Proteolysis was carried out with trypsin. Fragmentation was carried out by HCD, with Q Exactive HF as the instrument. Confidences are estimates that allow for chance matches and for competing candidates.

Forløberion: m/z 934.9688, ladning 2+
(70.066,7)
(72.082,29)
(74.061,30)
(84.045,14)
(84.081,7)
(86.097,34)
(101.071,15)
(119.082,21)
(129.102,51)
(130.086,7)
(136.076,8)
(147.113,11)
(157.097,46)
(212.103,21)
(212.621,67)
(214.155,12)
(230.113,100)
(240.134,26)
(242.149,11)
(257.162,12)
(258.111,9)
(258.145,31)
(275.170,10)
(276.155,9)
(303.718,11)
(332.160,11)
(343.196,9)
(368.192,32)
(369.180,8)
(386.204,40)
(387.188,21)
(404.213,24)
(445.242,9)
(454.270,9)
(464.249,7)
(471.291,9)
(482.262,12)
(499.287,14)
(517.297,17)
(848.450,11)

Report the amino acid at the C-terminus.
K, that is, lysine.

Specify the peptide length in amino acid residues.
A total of 16 residues.

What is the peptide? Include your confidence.
1) GVTQIEEYTPAYIQEK 99%

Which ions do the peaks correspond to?
230.113 is internal TQ | 129.102 is a2 | 157.097 is b2 | 386.204 is b4 | 86.097 is immonium L/I | 368.192 is b4-H2O | 258.145 is b3 | 74.061 is immonium T | 72.082 is immonium V | 240.134 is b3-H2O | 404.213 is y3 | 212.103 is internal TQ-H2O | 387.188 is y3-NH3 | 517.297 is y4 | 101.071 is immonium Q | 499.287 is b5 | 84.045 is immonium E-H2O | 482.262 is b5-NH3 | 214.155 is internal QI-CO | 147.113 is y1 | 332.160 is internal PAY | 242.149 is internal QI | 848.450 is y7 | 343.196 is internal TQI | 471.291 is a5 | 276.155 is y2 | 445.242 is internal PAYI | 136.076 is immonium Y | 369.180 is b4-NH3 | 84.081 is immonium K-NH3 | 130.086 is y1-NH3 | 70.066 is immonium P

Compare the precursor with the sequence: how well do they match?
Taking 934.9675 as the calculated m/z, the error equals +1.4 ppm.

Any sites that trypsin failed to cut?
Missed cleavages: none.

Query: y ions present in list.
y1, y2, y3, y4 and y7.